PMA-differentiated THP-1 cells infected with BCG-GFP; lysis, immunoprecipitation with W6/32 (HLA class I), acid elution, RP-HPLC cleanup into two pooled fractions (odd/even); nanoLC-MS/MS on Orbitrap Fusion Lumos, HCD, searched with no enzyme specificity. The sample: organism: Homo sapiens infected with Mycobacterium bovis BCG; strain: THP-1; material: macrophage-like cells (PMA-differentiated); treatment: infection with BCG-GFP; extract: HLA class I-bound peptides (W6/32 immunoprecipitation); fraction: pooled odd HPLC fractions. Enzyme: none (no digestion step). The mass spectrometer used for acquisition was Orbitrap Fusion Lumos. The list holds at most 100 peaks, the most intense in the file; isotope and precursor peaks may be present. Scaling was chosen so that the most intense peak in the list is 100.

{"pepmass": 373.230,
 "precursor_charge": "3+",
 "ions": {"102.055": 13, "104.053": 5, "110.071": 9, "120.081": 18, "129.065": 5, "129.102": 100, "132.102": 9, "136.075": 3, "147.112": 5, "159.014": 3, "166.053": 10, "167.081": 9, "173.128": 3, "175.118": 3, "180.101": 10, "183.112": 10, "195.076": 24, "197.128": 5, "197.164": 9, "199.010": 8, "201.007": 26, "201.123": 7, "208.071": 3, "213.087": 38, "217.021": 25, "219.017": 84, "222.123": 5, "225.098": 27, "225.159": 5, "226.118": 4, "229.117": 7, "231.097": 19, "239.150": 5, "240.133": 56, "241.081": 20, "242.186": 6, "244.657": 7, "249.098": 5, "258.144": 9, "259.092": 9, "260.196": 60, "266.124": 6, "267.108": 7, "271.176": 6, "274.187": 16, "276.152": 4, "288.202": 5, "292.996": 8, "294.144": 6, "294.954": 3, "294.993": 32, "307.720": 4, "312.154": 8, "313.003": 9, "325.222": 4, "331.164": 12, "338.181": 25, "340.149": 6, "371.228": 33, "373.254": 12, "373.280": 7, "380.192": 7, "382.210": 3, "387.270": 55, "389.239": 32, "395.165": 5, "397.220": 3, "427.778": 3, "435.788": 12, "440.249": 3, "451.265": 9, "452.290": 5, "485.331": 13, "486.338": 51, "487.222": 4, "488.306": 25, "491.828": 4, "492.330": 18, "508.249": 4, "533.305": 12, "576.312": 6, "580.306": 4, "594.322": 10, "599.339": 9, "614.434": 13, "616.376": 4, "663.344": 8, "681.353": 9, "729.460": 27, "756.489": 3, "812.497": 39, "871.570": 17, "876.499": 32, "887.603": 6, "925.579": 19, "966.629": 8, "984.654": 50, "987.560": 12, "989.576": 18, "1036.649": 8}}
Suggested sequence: KLM(ox)DKVVRL [99%]
Modified residues: oxidation on M3
Molecular formula: C49H92N14O13S
Monoisotopic mass: 1116.6689 Da
Share of listed intensity explained: 21%
Bond coverage: 8 of 8
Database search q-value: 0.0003
Measured neutral mass: 1116.668 Da
Labelled peaks: 104.05 (imm M); 132.10 (y1); 225.16 (b2-NH3); 242.19 (b2); 271.18 (y2-NH3); 288.20 (y2); 307.72 (y5 2+); 325.22 (b3-CH4SO); 387.27 (y3); 440.25 (b4-CH4SO); 486.34 (y4); 487.22 (b4-NH3); 614.43 (y5); 729.46 (y6); 812.50 (y7-CH4SO); 876.50 (y7); 925.58 (y8-CH4SO); 989.58 (y8)